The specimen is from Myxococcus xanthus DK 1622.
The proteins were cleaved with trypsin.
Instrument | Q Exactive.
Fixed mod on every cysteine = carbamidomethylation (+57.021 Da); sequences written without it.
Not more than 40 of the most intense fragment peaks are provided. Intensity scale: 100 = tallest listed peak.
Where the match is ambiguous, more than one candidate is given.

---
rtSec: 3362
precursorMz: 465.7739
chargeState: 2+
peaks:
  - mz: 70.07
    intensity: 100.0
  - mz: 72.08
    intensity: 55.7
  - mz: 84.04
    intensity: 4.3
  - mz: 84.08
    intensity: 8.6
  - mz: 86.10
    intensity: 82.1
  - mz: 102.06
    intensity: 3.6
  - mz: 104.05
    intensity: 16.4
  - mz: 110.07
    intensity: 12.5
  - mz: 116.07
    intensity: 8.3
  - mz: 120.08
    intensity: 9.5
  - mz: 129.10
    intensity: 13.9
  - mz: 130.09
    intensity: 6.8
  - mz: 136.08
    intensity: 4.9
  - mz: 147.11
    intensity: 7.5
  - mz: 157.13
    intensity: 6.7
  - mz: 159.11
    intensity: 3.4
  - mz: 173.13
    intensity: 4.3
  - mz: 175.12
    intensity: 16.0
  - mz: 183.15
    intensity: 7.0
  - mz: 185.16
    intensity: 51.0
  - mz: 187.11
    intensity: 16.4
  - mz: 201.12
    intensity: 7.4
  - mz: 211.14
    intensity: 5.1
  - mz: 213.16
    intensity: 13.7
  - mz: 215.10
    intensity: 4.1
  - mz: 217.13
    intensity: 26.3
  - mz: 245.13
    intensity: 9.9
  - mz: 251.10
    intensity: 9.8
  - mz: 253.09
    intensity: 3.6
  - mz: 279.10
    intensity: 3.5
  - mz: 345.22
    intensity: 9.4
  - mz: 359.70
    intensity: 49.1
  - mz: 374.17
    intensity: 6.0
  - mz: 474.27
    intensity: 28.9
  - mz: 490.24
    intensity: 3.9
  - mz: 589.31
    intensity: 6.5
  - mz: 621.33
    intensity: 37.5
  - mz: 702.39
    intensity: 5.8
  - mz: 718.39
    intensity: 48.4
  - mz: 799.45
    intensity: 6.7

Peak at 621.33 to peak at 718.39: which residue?
It works out to 97.06, which fits proline (P) (residue mass 97.05).

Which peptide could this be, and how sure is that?
VLPFEVAR
How sure: firm

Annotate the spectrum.
* 70.07 = immonium P
* 86.10 = immonium L/I
* 72.08 = immonium V
* 185.16 = a2
* 359.70 = y6^2
* 718.39 = y6
* 621.33 = y5
* 474.27 = y4
* 217.13 = internal PF-CO
* 175.12 = y1
* 213.16 = b2
* 245.13 = internal PF
* 120.08 = immonium F
* 345.22 = y3
* 183.15 = internal LP-CO
* 374.17 = internal PFE
* 211.14 = internal LP
* 84.04 = immonium E-H2O
* 102.06 = immonium E

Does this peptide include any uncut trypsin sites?
No missed sites.

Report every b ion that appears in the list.
b2.